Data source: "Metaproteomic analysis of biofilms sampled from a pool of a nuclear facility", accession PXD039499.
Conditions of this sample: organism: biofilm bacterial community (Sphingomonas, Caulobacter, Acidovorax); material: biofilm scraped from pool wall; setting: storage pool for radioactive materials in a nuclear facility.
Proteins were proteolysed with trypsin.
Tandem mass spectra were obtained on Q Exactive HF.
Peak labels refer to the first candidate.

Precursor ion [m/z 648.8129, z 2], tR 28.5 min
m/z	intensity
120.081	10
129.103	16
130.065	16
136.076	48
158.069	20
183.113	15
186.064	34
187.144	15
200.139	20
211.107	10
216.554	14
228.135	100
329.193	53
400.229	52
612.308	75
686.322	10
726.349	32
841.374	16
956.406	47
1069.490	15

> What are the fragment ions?
228.135 → b2
612.308 → y6
329.193 → y3
400.229 → y4
956.406 → y9
726.349 → y7
200.139 → a2
841.374 → y8
1069.490 → y10
211.107 → b2-17

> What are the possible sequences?
1. LNIDDNPDAPGR	0.99

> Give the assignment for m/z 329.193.
What appears at m/z 329.193 is y3, namely the last 3 residues (PGR), charge 1+.